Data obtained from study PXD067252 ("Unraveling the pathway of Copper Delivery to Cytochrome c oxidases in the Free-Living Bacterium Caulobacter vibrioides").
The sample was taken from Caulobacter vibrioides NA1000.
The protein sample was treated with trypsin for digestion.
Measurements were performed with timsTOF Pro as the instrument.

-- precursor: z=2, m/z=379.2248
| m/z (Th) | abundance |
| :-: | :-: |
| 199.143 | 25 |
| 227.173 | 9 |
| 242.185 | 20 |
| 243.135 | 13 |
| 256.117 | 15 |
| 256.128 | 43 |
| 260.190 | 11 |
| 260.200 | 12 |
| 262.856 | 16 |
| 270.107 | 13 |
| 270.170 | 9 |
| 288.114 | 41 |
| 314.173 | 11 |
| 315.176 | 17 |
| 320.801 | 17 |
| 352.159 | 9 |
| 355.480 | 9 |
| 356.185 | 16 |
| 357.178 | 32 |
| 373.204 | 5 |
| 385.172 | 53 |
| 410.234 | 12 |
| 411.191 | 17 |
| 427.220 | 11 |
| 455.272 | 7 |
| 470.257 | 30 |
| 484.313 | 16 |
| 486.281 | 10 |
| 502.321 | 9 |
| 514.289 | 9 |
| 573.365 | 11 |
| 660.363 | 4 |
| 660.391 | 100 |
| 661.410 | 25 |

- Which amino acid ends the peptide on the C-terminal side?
  That is lysine (K).

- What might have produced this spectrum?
  PSAEIIK
Conf.: 98%
Close rivals: none close

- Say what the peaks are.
  242.185 y2-H2O, 256.128 b3, 260.200 y2, 314.173 internal AEI, 357.178 a4, 385.172 b4, 484.313 y4-H2O, 502.321 y4, 573.365 y5, 660.391 y6